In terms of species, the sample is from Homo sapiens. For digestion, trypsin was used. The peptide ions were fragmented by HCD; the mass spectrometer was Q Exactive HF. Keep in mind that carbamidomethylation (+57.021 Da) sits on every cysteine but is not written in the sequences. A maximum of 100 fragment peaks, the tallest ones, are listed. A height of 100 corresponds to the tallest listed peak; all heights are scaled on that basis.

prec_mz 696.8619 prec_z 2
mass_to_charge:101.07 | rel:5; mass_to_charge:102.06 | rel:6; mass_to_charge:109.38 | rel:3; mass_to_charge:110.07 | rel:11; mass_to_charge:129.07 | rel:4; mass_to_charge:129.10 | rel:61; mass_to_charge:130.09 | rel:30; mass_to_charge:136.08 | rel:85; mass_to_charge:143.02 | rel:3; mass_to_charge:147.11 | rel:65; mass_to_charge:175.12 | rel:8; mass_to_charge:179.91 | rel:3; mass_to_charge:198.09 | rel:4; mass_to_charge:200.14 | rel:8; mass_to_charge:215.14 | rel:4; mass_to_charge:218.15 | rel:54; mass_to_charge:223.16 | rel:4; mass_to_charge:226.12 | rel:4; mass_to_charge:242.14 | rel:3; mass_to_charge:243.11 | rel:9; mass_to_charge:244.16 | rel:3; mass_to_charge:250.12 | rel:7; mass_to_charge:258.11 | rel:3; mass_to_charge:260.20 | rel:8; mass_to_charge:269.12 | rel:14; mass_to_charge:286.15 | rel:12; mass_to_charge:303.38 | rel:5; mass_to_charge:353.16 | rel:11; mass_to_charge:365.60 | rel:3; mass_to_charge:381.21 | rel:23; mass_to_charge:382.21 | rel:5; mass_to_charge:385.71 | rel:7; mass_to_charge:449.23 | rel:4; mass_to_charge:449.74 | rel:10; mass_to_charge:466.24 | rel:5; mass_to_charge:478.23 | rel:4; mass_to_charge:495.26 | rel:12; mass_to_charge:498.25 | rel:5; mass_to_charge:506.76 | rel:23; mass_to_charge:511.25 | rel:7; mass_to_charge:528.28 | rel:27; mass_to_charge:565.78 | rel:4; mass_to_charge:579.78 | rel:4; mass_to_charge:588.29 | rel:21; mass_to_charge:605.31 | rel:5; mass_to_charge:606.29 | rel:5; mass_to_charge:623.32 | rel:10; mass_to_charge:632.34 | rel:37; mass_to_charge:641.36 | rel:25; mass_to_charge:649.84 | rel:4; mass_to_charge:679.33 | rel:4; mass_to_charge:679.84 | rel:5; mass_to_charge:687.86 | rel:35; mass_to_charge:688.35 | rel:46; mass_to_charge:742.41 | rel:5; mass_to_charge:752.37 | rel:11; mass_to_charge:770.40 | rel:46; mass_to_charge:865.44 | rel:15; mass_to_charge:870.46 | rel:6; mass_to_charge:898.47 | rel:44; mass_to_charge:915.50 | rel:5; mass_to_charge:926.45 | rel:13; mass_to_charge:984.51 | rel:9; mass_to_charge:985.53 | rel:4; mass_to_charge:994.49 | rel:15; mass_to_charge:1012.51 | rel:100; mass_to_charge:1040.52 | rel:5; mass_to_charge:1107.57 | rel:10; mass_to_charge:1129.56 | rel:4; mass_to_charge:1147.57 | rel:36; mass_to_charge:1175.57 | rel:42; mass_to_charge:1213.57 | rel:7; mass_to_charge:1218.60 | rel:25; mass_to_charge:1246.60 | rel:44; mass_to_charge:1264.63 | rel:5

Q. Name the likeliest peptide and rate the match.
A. {"ERIEIEQNYAK": "high, 99%"}

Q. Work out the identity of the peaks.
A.
101.07	imm(Q)
102.06	a1
129.10	y1-H2O
130.09	y1-NH3
136.08	imm(Y)
147.11	y1
200.14	y2-H2O
218.15	y2
243.11	QN internal
258.11	EQ internal
269.12	b2-NH3
286.15	b2
381.21	y3
382.21	b3-NH3
385.71	b6++
449.74	b7++
478.23	y4-NH3
495.26	y4
498.25	b8-NH3++
506.76	b8++
511.25	b4-NH3
528.28	b4
579.78	b9-NH3++
588.29	b9++
606.29	y5-NH3
632.34	y10++
641.36	b5
687.86	prec-H2O++
688.35	prec-NH3++
742.41	a6
770.40	b6
865.44	y7
870.46	a7
898.47	b7
984.51	a8
994.49	y8
1012.51	b8
1107.57	y9
1147.57	a9
1175.57	b9
1246.60	b10

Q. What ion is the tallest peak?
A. That's b8 at m/z 1012.51, in other words the first 8 residues (ERIEIEQN), charge 1+.